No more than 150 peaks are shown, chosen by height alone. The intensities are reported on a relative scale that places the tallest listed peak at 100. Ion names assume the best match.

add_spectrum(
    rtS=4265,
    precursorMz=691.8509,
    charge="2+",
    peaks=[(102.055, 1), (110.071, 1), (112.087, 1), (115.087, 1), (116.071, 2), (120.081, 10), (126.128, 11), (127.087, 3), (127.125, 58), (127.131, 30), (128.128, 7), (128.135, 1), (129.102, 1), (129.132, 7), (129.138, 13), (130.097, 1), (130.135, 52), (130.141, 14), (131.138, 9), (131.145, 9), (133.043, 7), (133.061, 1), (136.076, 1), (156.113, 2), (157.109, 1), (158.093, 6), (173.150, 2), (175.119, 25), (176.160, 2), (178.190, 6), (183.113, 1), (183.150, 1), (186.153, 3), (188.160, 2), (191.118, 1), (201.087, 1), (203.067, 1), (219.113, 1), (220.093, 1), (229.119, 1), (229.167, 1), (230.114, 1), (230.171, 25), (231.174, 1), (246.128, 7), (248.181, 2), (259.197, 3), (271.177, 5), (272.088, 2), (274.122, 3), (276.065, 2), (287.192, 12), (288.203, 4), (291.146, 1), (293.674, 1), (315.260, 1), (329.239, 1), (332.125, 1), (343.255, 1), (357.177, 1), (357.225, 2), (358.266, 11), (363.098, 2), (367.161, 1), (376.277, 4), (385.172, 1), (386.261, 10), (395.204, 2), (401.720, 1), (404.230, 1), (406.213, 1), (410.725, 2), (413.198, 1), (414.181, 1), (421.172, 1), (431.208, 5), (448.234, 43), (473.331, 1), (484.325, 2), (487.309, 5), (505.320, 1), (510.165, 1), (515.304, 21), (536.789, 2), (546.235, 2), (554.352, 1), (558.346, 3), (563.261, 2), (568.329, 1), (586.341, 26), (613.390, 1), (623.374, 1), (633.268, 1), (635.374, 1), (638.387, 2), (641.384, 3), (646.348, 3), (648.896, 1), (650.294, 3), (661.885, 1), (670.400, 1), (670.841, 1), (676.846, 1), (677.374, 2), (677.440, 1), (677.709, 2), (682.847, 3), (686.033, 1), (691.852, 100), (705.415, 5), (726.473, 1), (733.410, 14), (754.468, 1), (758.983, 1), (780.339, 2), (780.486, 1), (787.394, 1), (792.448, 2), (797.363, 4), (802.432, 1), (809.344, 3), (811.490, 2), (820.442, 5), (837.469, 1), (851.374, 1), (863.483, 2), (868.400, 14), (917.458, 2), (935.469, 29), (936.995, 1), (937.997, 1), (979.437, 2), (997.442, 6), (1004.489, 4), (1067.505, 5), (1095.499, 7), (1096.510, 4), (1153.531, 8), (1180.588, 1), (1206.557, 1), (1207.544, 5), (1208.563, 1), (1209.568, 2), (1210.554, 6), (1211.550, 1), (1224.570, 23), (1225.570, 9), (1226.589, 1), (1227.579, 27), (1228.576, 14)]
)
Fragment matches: 175.119 y1, 288.203 y2, 448.234 y3, 563.261 y4, 650.294 y5, 797.363 y6, 868.400 y7, 997.442 y8, 287.192 b1, 386.261 b2, 515.304 b3, 586.341 b4, 733.410 b5, 820.442 b6, 935.469 b7, 1095.499 b8, 157.109 y1-18, 158.093 y1-17, 271.177 y2-17, 431.208 y3-17, 546.235 y4-17, 633.268 y5-17, 780.339 y6-17, 851.374 y7-17, 979.437 y8-18, 568.329 b4-18, 802.432 b6-18, 917.458 b7-18, 259.197 a1, 358.266 a2, 487.309 a3, 558.346 a4, 705.415 a5, 792.448 a6, 1067.505 a8, 682.847 prec-18^2+, 691.852 prec^2+, 191.118 internal AF-28, 201.087 internal EA, 203.067 internal SD, 219.113 internal AF, 229.119 internal VE, 246.128 internal C[Carbamidomethyl]L-28, 274.122 internal C[Carbamidomethyl]L, 276.065 internal DC[Carbamidomethyl], 363.098 internal SDC[Carbamidomethyl], 421.172 internal AFSD, 510.165 internal FSDC[Carbamidomethyl], 102.055 immonium E, 112.087 immonium R-17, 120.081 immonium F, 133.043 immonium C(cam), 230.171 cleaved tag, 126.128 reporter ion, 127.125 reporter ion, 127.131 reporter ion, 128.128 reporter ion, 128.135 reporter ion, 129.132 reporter ion, 129.138 reporter ion, 130.135 reporter ion, 130.141 reporter ion, 131.138 reporter ion, 131.145 reporter ion, 231.174 cleaved tag 13C, 1096.510 b8 13C
Putative peptide: [TMT6plex]-GVEAFSDC[Carbamidomethyl]LR 0.99
Mods: a TMT 6/10/11-plex tag on the N-terminus and carbamidomethylation on C8
Formula: C56[13C]4H96N15[15N]O19S
Precursor mass error: +0.7 ppm
Explained intensity: 77%
Backbone bonds with an ion: 9 of 9
Species: Homo sapiens
Measured neutral mass: 1381.687 Da
Peptide ends: one end was not made by the enzyme
Residues whose order the peaks leave open: none

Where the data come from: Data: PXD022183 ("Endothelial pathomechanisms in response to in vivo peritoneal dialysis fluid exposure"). The analysed material came from Homo sapiens. Digestion was done with trypsin. Fragment spectra were generated by HCD and measured on Q Exactive.